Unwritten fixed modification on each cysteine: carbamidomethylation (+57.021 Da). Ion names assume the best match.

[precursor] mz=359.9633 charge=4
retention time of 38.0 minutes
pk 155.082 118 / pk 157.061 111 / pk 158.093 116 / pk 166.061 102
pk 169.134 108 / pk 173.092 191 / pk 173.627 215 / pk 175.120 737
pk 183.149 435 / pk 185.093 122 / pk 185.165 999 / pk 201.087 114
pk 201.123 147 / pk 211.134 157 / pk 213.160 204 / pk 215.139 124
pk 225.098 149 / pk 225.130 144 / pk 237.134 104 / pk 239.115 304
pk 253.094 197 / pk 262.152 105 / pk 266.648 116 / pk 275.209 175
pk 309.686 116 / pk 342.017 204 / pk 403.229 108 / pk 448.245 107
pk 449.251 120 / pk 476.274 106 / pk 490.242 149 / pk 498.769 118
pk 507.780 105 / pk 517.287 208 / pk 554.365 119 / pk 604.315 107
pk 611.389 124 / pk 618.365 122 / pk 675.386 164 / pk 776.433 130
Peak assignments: {"185.165": "a2", "213.160": "b2", "275.209": "y2", "309.686": "y5(2+)", "448.245": "y8-18(2+)", "449.251": "int(PITH)", "498.769": "y9-18(2+)", "554.365": "y5-64", "611.389": "y6-64", "618.365": "y5", "675.386": "y6", "776.433": "y7"}
Best candidate: IVPITHTGPVM[+15.9949]KK
Certainty: secure
Modified residues: oxidation on M11 | Molecular formula: C65H113N17O17S | Bond coverage: 5 of 12 | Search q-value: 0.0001 | Protein match: SHSP domain-containing protein (101736652, A0A8R1WFA8) | Residues: 187-199 | Neutral mass: 1435.824 Da

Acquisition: Biological source: Bombyx mori. Sample conditions: material: whole animal; time: egg, freshly laid (white); stage: egg. Protease for the digest: trypsin. Acquisition details: instrument Orbitrap Exploris 480, fragmentation HCD.